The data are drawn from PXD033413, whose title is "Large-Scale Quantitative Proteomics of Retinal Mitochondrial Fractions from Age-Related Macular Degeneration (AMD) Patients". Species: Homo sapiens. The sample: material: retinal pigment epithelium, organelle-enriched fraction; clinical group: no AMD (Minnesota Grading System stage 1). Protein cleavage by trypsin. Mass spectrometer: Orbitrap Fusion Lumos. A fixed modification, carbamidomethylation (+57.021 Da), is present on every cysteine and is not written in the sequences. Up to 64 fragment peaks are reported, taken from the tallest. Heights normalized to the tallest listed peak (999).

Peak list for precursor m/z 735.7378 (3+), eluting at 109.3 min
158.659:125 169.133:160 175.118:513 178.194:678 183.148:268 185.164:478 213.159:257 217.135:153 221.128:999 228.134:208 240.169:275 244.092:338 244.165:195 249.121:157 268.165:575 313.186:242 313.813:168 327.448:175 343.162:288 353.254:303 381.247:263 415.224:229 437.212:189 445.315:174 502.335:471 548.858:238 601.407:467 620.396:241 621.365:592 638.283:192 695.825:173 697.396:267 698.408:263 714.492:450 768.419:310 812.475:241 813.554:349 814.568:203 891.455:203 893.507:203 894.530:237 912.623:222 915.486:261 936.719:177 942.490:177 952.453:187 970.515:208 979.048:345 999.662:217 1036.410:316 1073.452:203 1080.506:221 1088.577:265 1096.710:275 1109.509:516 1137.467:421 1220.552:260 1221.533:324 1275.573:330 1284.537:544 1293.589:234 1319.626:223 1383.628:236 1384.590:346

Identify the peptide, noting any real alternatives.
TFYGLHQDFPSVVLVGLGKK (0.99)

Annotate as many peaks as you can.
445.315 is y4+ | 502.335 is y5+ +G | 601.407 is y6+ +V | 714.492 is y7+ +L | 813.554 is y8+ +V | 912.623 is y9+ +V | 999.662 is y10+ +S | 1096.710 is y11+ +P | 548.858 is y11++ | 812.475 is y15++ | 979.048 is y18++ +YGL | 249.121 is b2+ +TF | 1109.509 is b9+ | 1293.589 is b11+ +PS | 1275.573 is b11-H2O+ | 638.283 is b11-H2O++ | 221.128 is a2+ | 228.134 is int. GLG
Further peaks fit a co-eluting peptide: GPLLVQDVVFTDEM(ox)AHFDR [z=3] - 175.118 is y1+ | 268.165 is b3+ | 381.247 is b4+ | 437.212 is y3+ | 1036.410 is y8+ | 1137.467 is y9+ | 1284.537 is y10+